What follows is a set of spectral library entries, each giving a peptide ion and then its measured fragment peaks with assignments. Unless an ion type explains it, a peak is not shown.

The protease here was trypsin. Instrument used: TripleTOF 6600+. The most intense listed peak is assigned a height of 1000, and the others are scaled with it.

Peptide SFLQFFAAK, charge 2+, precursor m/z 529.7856
[147.111 53] [y1+] [200.138 27] [y2-H2O+] [207.112 1000] [a2+] [235.108 622] [b2+] [242.150 89] [int(LQ)] [289.187 133] [y3+]
[348.191 173] [b3+] [436.258 94] [y4+] [583.323 501] [y5+] [623.313 53] [b5+] [694.353 120] [y6-NH3+] [711.380 726] [y6+]
[824.468 160] [y7+]
Reliability: 99%

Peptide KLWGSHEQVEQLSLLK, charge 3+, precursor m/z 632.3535
[129.101 876] [y1-H2O+] [147.113 292] [y1+] [187.145 175] [y3++] [260.199 117] [y2+] [529.314 234] [y9++] [830.502 175] [y7+]
[883.978 351] [y15++] [929.555 117] [y8+] [1057.628 117] [y9+] [1065.559 117] [b9+] [1653.846 526] [y14+] [1895.036 1000] [precursor+]
Reliability: 99%

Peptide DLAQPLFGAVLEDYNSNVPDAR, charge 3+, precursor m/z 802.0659
[120.079 143] [imm F] [136.077 190] [imm Y] [229.119 619] [b2+] [300.158 238] [b3+] [358.211 143] [int(PLF)] [410.207 95] [b4-H2O+]
[428.210 333] [b4+] [458.236 1000] [y4+] [486.274 95] [int(QPLF)] [557.308 333] [y5+] [585.337 116] [int(PLFGAV)] [671.340 185] [y6+]
[758.377 313] [y7+] [872.420 476] [y8+] [1035.475 190] [y9+] [1262.519 143] [y11-NH3+] [1279.566 190] [y11+] [1375.625 95] [y12-NH3+]
[1392.640 238] [y12+] [1491.695 143] [y13+]
Reliability: 99%

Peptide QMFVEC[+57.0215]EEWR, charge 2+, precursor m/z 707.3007
[120.082 218] [imm F] [175.117 114] [y1+] [232.111 171] [a2+] [242.099 57] [b2-H2O+] [260.105 206] [b2+] [361.202 172] [y2+]
[390.151 271] [b3-NH3+] [407.172 153] [b3+] [488.234 57] [b4-H2O+] [489.218 186] [b4-NH3+] [619.286 129] [y4+] [779.313 443] [y5+]
[890.348 72] [y6-H2O+] [908.358 1000] [y6+] [1007.426 429] [y7+] [1036.373 43] [b8-NH3+] [1154.498 783] [y8+]
Reliability: 99%